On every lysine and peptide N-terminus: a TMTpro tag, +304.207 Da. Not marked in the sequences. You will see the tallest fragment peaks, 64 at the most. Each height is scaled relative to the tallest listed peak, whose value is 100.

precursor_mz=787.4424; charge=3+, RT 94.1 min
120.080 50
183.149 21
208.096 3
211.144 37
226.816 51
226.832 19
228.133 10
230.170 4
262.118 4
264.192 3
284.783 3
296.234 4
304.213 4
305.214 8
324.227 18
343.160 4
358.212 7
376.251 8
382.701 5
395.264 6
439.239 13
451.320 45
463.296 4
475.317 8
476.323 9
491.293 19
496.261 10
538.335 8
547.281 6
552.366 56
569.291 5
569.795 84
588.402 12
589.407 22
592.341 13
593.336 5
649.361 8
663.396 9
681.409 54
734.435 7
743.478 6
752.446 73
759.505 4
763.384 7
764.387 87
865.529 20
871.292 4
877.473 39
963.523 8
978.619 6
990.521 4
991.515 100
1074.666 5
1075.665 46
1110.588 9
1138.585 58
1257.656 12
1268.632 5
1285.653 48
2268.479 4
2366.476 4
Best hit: WTGDLNFFPLIAETK (confidence 0.99)
Formula: C100[13C]14H172N20[15N]4O29
Theoretical neutral mass: 2359.3073 Da
Error: -0.8 ppm
Backbone bonds with an ion: 14 of 14
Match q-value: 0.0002
Protein: Hit family hydrolase (hit, Q6MP02)
Observed mass: 2359.305 Da
Labelled peaks: Imm-F 120.08; internal PL-CO 183.15; internal PL 211.14; internal LN 228.13; internal NF 262.12; tag ion 305.21; internal PLI 324.23; internal DLN 343.16; internal FPL 358.21; internal PLIA 395.26; y1 451.32; a1 463.30; b1 491.29; y7 2+ 538.34; y2 552.37; b2 592.34; b3 649.36; y3-H2O 663.40; y3 681.41; y4-H2O 734.44; y4 752.45; b4 764.39; y5 865.53; b5 877.47; a6 963.52; y6 978.62; b6 991.52; y7 1075.67; a7 1110.59; b7 1138.59; a8 1257.66; b8-NH3 1268.63; b8 1285.65

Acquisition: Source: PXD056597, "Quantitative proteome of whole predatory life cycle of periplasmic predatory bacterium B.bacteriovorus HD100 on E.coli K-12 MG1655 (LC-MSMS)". Species: Bdellovibrio bacteriovorus HD100. The sample: strain: HD100 and K-12 MG1655; material: cell pellet; genotype: wild type; medium: Ca/HEPES buffer. The peptides result from digestion with trypsin. Mass spectrometer: Orbitrap Fusion Lumos.